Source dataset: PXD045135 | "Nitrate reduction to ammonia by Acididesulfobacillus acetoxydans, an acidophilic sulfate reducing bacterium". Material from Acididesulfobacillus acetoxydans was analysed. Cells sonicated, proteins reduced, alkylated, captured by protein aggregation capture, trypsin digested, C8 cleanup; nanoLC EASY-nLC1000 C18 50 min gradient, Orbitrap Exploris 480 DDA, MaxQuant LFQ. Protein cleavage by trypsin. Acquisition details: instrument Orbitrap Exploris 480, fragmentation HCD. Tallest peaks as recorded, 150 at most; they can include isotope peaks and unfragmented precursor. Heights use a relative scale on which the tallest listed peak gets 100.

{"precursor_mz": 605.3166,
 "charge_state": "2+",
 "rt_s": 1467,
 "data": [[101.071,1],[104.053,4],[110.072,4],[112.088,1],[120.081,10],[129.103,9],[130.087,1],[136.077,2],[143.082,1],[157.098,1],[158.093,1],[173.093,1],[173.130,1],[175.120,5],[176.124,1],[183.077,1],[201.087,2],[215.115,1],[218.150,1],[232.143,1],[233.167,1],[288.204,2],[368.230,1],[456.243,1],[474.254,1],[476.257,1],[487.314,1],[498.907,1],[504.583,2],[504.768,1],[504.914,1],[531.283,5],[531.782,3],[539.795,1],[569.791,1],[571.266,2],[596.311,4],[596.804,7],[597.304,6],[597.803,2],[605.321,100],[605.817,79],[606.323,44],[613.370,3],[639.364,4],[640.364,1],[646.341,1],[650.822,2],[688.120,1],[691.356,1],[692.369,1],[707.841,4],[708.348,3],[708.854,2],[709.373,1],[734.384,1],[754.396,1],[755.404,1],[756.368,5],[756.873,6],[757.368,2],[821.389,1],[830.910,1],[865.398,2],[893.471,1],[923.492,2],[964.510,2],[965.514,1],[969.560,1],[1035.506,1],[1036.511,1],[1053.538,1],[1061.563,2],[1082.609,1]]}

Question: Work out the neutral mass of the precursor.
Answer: 1208.619 Da. Working: subtract the proton mass 1.00728 from the m/z, then multiply by 2.

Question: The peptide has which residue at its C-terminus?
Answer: That is arginine (R).

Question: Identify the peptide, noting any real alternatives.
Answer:
- MPARDFFLGR: very strong, 99%

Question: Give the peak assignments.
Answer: 175.120 y1, 232.143 y2, 639.364 y5, 754.396 y6, 539.795 y9++, 456.243 b4, 571.266 b5, 865.398 b7, 1035.506 b9, 158.093 y1-NH3, 215.115 y2-NH3, 893.471 y7-NH3, 964.510 y8-NH3, 1061.563 y9-NH3, 531.283 y9-NH3++, 596.311 parent-H2O++, 596.804 parent-NH3++, 104.053 M immonium, 112.088 R-NH3 immonium, 120.081 F immonium, 176.124 y1 isotope, 531.782 y9-NH3++ isotope, 597.304 parent-NH3++ isotope, 597.803 parent-NH3++ 2nd isotope, 640.364 y5 isotope, 755.404 y6 isotope, 965.514 y8-NH3 isotope